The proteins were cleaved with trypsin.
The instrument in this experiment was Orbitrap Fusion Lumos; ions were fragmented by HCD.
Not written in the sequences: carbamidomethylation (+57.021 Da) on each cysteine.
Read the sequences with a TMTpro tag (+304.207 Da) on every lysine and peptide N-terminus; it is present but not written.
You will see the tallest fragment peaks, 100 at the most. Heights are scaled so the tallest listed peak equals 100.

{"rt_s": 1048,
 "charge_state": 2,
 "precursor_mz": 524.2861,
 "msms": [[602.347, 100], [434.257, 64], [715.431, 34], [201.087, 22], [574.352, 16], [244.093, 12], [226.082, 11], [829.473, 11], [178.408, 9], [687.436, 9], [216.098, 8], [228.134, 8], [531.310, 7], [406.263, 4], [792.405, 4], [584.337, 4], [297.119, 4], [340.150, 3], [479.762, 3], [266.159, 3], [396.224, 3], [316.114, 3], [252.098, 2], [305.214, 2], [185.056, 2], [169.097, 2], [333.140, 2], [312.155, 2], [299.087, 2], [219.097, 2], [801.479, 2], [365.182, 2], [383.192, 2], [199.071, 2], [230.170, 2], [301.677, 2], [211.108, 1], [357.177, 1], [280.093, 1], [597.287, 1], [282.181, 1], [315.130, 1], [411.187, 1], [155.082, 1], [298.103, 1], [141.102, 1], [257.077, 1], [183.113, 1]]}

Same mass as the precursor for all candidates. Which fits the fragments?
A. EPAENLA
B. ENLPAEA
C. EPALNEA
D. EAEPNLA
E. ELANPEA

Option C. Ion types: b and y; matched: 3 for A, 3 for B, 7 for C, 1 for D and 3 for E.

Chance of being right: 95%
Identified fragments: 219.097 y2 +EA, 333.140 y3 +N, 434.257 b1 +E, 531.310 b2 +P, 602.347 b3 +A, 715.431 b4 +L, 829.473 b5 +N, 201.087 y2-18, 315.130 y3-18, 316.114 y3-17, 597.287 y6-17, 584.337 b3-18, 406.263 a1, 574.352 a3, 687.436 a4, 801.479 a5, 141.102 int(PA-28), 169.097 int(PA), 216.098 int(NE-28), 226.082 int(NE-18), 228.134 int(LN), 244.093 int(NE), 282.181 int(PAL), 357.177 int(LNE), 396.224 int(PALN), 305.214 intact tag